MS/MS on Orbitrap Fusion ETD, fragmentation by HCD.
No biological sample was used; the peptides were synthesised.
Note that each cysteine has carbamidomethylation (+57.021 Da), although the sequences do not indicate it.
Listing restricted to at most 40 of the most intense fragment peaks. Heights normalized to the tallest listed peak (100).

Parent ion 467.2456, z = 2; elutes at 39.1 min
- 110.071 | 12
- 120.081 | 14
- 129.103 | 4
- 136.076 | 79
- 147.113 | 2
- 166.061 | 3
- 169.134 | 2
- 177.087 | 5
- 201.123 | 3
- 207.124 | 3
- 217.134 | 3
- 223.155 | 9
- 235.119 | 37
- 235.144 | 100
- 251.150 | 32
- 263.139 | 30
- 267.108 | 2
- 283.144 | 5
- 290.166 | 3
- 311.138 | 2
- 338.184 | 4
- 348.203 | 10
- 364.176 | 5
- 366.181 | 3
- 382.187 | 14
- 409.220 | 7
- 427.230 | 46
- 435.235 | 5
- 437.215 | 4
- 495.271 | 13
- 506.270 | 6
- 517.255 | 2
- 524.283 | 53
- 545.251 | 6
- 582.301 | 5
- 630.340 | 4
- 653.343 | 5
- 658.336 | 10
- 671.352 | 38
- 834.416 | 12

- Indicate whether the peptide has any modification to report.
  No, there is none to report.

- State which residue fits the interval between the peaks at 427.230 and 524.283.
  A difference of 97.053 is observed; it matches proline (P), residue mass 97.053.

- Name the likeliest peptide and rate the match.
  VYFPHLSA
Est. probability: 0.99
Other contenders: -

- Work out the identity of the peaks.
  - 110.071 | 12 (imm H)
- 120.081 | 14 (imm F)
- 129.103 | 4 (unknown)
- 136.076 | 79 (imm Y)
- 147.113 | 2 (unknown)
- 166.061 | 3 (unknown)
- 169.134 | 2 (unknown)
- 177.087 | 5 (y_2+)
- 201.123 | 3 (int(LS))
- 207.124 | 3 (int(PH-CO))
- 217.134 | 3 (unknown)
- 223.155 | 9 (int(HL-CO))
- 235.119 | 37 (int(PH))
- 235.144 | 100 (a_2+)
- 251.150 | 32 (int(HL))
- 263.139 | 30 (b_2+)
- 267.108 | 2 (unknown)
- 283.144 | 5 (int(YF-CO))
- 290.166 | 3 (unknown)
- 311.138 | 2 (int(YF))
- 338.184 | 4 (int(HLS))
- 348.203 | 10 (int(PHL))
- 364.176 | 5 (unknown)
- 366.181 | 3 (unknown)
- 382.187 | 14 (int(FPH))
- 409.220 | 7 (y_4-H2O+)
- 427.230 | 46 (y_4+)
- 435.235 | 5 (int(PHLS))
- 437.215 | 4 (unknown)
- 495.271 | 13 (int(FPHL))
- 506.270 | 6 (y_5-H2O+)
- 517.255 | 2 (unknown)
- 524.283 | 53 (y_5+)
- 545.251 | 6 (int(YFPH))
- 582.301 | 5 (unknown)
- 630.340 | 4 (unknown)
- 653.343 | 5 (y_6-H2O+)
- 658.336 | 10 (unknown)
- 671.352 | 38 (y_6+)
- 834.416 | 12 (y_7+)